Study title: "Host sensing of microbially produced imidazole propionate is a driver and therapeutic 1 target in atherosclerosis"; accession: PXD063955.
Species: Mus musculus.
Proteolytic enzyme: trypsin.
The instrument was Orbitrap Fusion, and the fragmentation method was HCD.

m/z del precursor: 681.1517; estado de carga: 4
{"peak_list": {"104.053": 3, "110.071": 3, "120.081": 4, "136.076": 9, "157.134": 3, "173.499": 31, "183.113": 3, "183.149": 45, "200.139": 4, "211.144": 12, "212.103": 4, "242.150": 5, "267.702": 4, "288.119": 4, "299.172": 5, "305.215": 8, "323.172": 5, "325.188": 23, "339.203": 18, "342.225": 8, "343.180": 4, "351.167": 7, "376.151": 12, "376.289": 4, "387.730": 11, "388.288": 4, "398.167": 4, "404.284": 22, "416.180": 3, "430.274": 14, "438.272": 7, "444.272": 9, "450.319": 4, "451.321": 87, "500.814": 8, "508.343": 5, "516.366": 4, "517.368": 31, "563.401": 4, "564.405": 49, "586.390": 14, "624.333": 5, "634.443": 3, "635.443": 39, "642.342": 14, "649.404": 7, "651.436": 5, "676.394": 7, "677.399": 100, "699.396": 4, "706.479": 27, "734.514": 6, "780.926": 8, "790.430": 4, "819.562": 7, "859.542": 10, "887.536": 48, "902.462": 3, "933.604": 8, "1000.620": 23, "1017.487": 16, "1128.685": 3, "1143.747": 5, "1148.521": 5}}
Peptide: [TMTpro]-VLC[Carbamidomethyl]PIIQTADYPINLAAIK[TMTpro] 99%
Modifications: a TMTpro tag on the N-terminus, carbamidomethylation on C3 and a TMTpro tag on K19; Calculated monoisotopic mass: 2720.5796 Da; Bond coverage: 13 of 18; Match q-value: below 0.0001; Measured neutral mass: 2720.578 Da; Stretches of unproven order: P4-I5, T8-Y11, P12-I13
Labelled peaks: 677.399 is b3 | 451.321 is y1 | 564.405 is y2 | 887.536 is b5 | 183.149 is internal-PI-CO | 635.443 is y3 | 517.368 is b2 | 706.479 is y4 | 325.188 is internal-PIN | 1000.620 is b6 | 404.284 is b1 | 376.151 is internal-DYP | 211.144 is internal-PI | 859.542 is a5 | 136.076 is immonium Y | 305.215 is cleaved tag | 933.604 is y6 | 649.404 is a3 | 819.562 is y5 | 438.272 is internal-PINL | 242.150 is internal-IQ | 1143.747 is y8 | 299.172 is internal-NLA | 288.119 is internal-TAD | 376.289 is a1 | 416.180 is internal-QTAD | 1128.685 is b7